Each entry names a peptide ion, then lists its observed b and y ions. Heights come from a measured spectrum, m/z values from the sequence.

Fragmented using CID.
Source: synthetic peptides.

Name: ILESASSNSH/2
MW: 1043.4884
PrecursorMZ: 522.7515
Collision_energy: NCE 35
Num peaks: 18
156.0768 40 y1
227.1754 230 b2
243.1088 30 y2
356.2180 80 b3
357.1517 60 y3
409.6674 50 y8++
443.2500 60 b4
444.1837 100 y4
466.2094 70 y9++
514.2871 999 b5
531.2158 230 y5
601.3192 40 b6
602.2529 80 y6
689.2849 270 y7
802.3941 10 b8
818.3275 599 y8
889.4261 60 b9
931.4116 30 y9

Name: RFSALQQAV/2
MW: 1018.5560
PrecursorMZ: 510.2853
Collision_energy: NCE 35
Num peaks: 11
189.1234 30 y2
317.1819 40 y3
352.1979 30 b6++
416.2272 120 b7++
445.2405 40 y4
451.7458 999 b8++
462.2459 20 b4
575.3300 80 b5
703.3886 100 b6
831.4471 100 b7
902.4843 30 b8

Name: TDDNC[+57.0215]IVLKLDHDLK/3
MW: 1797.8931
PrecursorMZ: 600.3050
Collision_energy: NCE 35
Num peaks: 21
217.0819 60 b2
260.1969 120 y2
314.1585 10 y5++
332.1089 20 b3
434.7480 30 y7++
491.2900 20 y8++
512.2827 60 y4
540.8242 50 y9++
586.8026 10 b10++
627.3097 20 y5
644.3161 10 b11++
677.3816 40 y11++
712.8456 10 b12++
719.2665 20 b6
734.4030 160 y12++
740.3937 40 y6
770.3590 490 b13++
791.9165 999 y13++
818.3349 20 b7
826.9011 40 b14++
849.4300 190 y14++

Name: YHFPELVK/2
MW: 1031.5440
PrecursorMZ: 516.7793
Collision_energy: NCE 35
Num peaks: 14
246.1812 20 y2
273.1290 90 b4++
301.1295 809 b2
359.2653 50 y3
366.7182 10 y6++
435.2476 440 y7++
448.1979 280 b3
488.3079 50 y4
585.3607 310 y5
674.2933 20 b5
732.4291 999 y6
787.3774 30 b6
869.4880 10 y7
886.4457 90 b7

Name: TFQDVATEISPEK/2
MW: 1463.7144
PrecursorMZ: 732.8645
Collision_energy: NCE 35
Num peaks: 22
249.1234 20 b2
276.1554 20 y2
373.2082 380 y3
377.1819 60 b3
460.2402 949 y4
492.2089 90 b4
573.3243 320 y5
591.2773 330 b5
608.8064 460 y11++
662.3144 240 b6
682.3406 40 y12++
702.3668 180 y6
763.3621 60 b7
803.4146 460 y7
874.4517 999 y8
892.4047 150 b8
973.5201 140 y9
1005.4888 679 b9
1088.5470 290 y10
1092.5208 400 b10
1216.6056 300 y11
1318.6161 70 b12

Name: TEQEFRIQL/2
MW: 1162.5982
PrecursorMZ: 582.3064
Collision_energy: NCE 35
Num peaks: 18
231.0975 140 b2
260.1605 80 y2
359.1561 60 b3
373.2445 90 y3
396.1878 10 b6++
452.7298 60 b7++
467.2613 400 y7++
488.1987 110 b4
516.7591 999 b8++
529.3456 200 y4
531.7825 20 y8++
635.2672 80 b5
676.4141 230 y5
791.3682 220 b6
805.4567 210 y6
904.4523 300 b7
933.5153 290 y7
1032.5109 30 b8